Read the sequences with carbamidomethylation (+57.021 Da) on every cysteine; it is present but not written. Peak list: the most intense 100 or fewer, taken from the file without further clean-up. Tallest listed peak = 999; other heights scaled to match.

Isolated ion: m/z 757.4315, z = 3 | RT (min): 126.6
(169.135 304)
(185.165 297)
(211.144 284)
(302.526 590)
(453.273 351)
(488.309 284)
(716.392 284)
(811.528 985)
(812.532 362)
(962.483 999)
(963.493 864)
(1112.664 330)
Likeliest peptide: LVGFHFFNPVAVMPLIEIVK 60%; else something else 40%
Observed mass: 2269.273 Da
Labelled peaks: 488.309 -> y(4) | 811.528 -> y(7) +PLI | 1112.664 -> y(10) +AVM | 962.483 -> b(8) | 185.165 -> a(2) | 211.144 -> int(PL) | 453.273 -> int(PLIE) | 812.532 -> y(7) 13C | 963.493 -> b(8) 13C

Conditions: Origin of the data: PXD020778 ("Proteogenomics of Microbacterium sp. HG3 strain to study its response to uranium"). Organism: Microbacterium sp. The peptides come from proteins digested with trypsin. Measured on Q Exactive HF.